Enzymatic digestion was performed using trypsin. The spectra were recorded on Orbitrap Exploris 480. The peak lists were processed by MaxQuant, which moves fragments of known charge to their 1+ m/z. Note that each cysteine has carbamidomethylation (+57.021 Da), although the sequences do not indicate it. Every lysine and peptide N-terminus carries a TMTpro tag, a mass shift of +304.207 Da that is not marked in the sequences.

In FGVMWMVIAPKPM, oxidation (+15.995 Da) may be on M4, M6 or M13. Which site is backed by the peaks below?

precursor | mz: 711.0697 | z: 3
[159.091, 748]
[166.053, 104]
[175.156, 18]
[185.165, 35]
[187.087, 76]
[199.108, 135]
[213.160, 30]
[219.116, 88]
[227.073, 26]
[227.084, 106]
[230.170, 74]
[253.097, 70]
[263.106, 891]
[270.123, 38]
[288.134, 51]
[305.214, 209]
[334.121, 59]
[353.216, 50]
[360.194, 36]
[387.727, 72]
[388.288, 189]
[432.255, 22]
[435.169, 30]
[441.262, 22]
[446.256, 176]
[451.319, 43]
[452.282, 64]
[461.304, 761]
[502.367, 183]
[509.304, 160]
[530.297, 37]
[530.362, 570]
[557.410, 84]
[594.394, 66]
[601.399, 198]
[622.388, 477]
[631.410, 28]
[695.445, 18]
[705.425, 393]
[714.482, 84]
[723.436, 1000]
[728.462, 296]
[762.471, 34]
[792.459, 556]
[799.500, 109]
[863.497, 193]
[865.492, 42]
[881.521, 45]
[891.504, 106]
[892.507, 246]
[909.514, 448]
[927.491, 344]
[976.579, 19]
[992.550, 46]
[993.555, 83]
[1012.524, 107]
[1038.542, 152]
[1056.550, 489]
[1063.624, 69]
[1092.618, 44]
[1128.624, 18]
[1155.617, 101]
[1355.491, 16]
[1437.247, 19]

M13 is the site: FGVMWMVIAPKPM[+15.9949]. Localization to M13 is in line with y2 at 263.106, y4 at 792.459 and y5 at 863.497; localization to M6 is not. M13 accounts for y2 at 263.106, y4 at 792.459 and y5 at 863.497, which M4 cannot do.

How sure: fairly confident, 90%
Fragment matches:
* 159.091 = immonium W
* 166.053 = y1
* 199.108 = y2-CH4SO
* 263.106 = y2
* 305.214 = intact tag
* 432.255 = y5^2+
* 452.282 = b1
* 509.304 = b2
* 601.399 = int(APK)
* 631.410 = y3-CH4SO
* 714.482 = int(IAPK)
* 728.462 = y4-CH4SO
* 792.459 = y4
* 799.500 = y5-CH4SO
* 863.497 = y5
* 976.579 = y6